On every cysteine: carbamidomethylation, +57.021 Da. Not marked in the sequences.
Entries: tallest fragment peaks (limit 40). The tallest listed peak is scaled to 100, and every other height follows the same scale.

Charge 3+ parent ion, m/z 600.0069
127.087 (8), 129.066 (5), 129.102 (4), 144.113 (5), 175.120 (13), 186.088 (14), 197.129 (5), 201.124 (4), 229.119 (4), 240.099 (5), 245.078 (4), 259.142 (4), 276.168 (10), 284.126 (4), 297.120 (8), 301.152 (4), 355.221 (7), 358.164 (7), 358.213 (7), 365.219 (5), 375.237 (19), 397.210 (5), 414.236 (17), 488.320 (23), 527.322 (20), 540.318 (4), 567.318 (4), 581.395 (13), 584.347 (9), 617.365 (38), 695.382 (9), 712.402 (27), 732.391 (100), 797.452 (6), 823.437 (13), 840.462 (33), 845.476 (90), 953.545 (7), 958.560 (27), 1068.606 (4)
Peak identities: a(1) 144.113; y(1) 175.120; internal GQ 186.088; internal VT 201.124; internal LD 229.119; internal DE 245.078; y(2)-NH3 259.142; y(2) 276.168; b(2)-NH3 284.126; b(2) 301.152; internal LDE 358.164; y(3)-NH3 358.213; y(3) 375.237; b(3)-NH3 397.210; b(3) 414.236; y(4) 488.320; b(4) 527.322; b(5)-NH3 567.318; b(5) 584.347; y(5) 617.365; b(6)-NH3 695.382; b(6) 712.402; y(6) 732.391; b(7)-NH3 823.437; b(7) 840.462; y(7) 845.476; b(8) 953.545; y(8) 958.560; y(9)-H2O 1068.606
Match: (+43.01)-KELLGQQLLDEIVTR (prob. 85%); else anything else (prob. 15%)
Mods: carbamylation on the N-terminus
Chemical formula: C78H136N22O26
Precursor error: -0.4 ppm
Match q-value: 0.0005
Measured neutral mass: 1796.999 Da
Residues whose order the peaks leave open: K1-E2

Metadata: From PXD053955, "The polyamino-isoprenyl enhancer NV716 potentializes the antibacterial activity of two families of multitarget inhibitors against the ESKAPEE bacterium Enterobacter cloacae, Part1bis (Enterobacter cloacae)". The sample material stems from Enterobacter cloacae. Conditions of this sample: strain: ATCC 23355; material: cell lysate; extract: streptavidin enrichment of click-labelled proteins. Proteins were proteolysed with trypsin. Acquired on Q Exactive Plus. Processing: isotope clusters collapsed and converted to charge 1; other peaks left as measured.